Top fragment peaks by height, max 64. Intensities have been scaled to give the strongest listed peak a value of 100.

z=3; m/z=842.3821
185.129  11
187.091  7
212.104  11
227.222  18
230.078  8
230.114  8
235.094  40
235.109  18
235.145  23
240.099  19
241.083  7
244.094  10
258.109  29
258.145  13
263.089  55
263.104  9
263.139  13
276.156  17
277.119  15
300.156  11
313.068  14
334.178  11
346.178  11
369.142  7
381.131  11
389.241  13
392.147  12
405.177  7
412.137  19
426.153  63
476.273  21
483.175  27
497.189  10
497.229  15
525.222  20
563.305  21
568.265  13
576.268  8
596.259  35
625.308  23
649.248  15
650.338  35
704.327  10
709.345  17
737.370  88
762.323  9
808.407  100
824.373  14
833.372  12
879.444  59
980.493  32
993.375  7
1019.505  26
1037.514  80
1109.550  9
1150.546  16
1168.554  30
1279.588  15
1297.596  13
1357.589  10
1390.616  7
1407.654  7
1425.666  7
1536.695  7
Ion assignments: y2 +EK 276.156; y3 +L 389.241; y4 +S 476.273; y5 +S 563.305; y6 +S 650.338; y7 +S 737.370; y8 +A 808.407; y9 +A 879.444; y10 +T 980.493; y11 +G 1037.514; y12 +M 1168.554; y13 +E 1297.596; y14 +Q 1425.666; b2 +LC[+45.9877] 263.089; b3 +Y 426.153; b4 +V 525.222; b5 +A 596.259; b6 +L 709.345; b7 +D 824.373; b11 1357.589; y2-H2O 258.145; y11-H2O 1019.505; y12-H2O 1150.546; y12-NH3++ 576.268; y13-H2O 1279.588; y14-H2O 1407.654; y14-H2O++ 704.327; y15-H2O 1536.695; a2 235.094; a4 497.229; a5 568.265; AL internal 185.129; GTA-H2O internal 212.104; GTA internal 230.114; DF-CO internal 235.109; YV-CO internal 235.145; EQ-H2O internal 240.099; EQ internal 258.109; DF internal 263.104; YV internal 263.139; FE internal 277.119; ALD internal 300.156; C[+45.9877]Y internal 313.068; YVA internal 334.178; DFE internal 392.147; FEQ internal 405.177; C[+45.9877]YV internal 412.137; C[+45.9877]YVA internal 483.175
Plausible peptides:
  LC[+45.9877]YVALDFEQEMGTAASSSSLEK 90%

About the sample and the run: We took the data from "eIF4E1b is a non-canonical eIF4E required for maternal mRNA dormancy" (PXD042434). The sample is from Danio rerio. For digestion, trypsin was used. Fragmentation mode: HCD.